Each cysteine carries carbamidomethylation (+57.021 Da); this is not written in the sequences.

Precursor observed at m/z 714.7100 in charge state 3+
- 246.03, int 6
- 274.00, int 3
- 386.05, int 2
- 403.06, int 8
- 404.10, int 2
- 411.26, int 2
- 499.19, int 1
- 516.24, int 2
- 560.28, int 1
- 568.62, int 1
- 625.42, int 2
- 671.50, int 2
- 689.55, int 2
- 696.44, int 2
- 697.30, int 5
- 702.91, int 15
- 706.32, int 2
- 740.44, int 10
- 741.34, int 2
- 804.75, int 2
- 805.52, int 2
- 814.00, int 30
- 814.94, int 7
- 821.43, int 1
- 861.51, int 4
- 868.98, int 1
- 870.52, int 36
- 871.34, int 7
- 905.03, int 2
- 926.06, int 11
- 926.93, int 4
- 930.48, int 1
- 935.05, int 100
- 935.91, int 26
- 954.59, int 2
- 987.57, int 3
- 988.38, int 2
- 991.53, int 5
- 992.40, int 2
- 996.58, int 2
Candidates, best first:
1) CLELFTELAEDK[Label:2H(4)]ENYK[Label:2H(4)]K[Label:2H(4)] [secure]
PTMs: a SILAC label on K12, a SILAC label on K16 and a SILAC label on K17
Matched intensity: 70%
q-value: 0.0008
Protein's organism: Homo sapiens
Measured neutral mass: 2141.108 Da
Peaks accounted for:
- 246.03, int 6 [a2]
- 274.00, int 3 [b2]
- 386.05, int 2 [?]
- 403.06, int 8 [b3]
- 404.10, int 2 [b3 13C]
- 411.26, int 2 [?]
- 499.19, int 1 [?]
- 516.24, int 2 [b4]
- 560.28, int 1 [?]
- 568.62, int 1 [?]
- 625.42, int 2 [y10++]
- 671.50, int 2 [y5-H2O]
- 689.55, int 2 [y5]
- 696.44, int 2 [?]
- 697.30, int 5 [?]
- 702.91, int 15 [?]
- 706.32, int 2 [?]
- 740.44, int 10 [y12++]
- 741.34, int 2 [?]
- 804.75, int 2 [?]
- 805.52, int 2 [?]
- 814.00, int 30 [y13++]
- 814.94, int 7 [?]
- 821.43, int 1 [?]
- 861.51, int 4 [y14-H2O++]
- 868.98, int 1 [?]
- 870.52, int 36 [y14++]
- 871.34, int 7 [?]
- 905.03, int 2 [?]
- 926.06, int 11 [y15-H2O++]
- 926.93, int 4 [?]
- 930.48, int 1 [?]
- 935.05, int 100 [y15++]
- 935.91, int 26 [?]
- 954.59, int 2 [?]
- 987.57, int 3 [b16-H2O++]
- 988.38, int 2 [?]
- 991.53, int 5 [y16++]
- 992.40, int 2 [?]
- 996.58, int 2 [?]

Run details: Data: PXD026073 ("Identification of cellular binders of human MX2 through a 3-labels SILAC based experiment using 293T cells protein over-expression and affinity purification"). Source species: Homo sapiens. Conditions of this sample: strain: 293T; material: cell lysate; extract: streptavidin affinity purification. The proteins underwent trypsin digestion. The instrument in this experiment was LTQ Orbitrap Velos. Low-resolution MS/MS; allow 0.5 m/z on fragment masses.